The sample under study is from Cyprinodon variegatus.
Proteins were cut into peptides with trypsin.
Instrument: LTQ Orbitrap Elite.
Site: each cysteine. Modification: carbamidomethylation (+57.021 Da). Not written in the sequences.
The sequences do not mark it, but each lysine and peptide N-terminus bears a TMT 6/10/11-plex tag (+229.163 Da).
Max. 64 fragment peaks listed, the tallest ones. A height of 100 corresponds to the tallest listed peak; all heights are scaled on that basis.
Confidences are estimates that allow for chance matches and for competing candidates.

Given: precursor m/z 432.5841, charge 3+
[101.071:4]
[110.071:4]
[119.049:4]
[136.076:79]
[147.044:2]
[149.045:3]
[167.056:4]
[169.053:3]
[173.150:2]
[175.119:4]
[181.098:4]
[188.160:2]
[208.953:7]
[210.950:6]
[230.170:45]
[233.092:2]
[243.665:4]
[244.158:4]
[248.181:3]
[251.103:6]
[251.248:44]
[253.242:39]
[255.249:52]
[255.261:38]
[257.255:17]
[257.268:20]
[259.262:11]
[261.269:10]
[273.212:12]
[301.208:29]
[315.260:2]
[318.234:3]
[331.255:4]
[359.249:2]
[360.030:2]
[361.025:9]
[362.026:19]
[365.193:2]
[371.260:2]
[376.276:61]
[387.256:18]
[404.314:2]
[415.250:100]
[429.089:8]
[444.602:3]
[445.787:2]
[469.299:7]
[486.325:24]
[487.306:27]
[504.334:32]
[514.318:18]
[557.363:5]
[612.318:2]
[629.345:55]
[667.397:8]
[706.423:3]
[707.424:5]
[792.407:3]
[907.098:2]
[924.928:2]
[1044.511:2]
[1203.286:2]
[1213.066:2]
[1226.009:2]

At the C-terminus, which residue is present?
K (lysine).

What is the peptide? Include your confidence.
ANVDYQK
Posterior probability: 0.99

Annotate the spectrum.
ion	m/z
y1	376.276
y2	504.334
y3	667.397
b1	301.208
b2	415.250
b3	514.318
b4	629.345
b5	792.407
y1-NH3	359.249
y2-NH3	487.306
y2-NH3++	244.158
b4-NH3	612.318
a1	273.212
a2	387.256
a3	486.325
immonium Q	101.071
immonium Y	136.076
cleaved tag	230.170

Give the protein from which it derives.
S-adenosylmethionine synthase (A0A3Q2CIG5), residues 76 to 82; it is shared, with other genes numbering 1.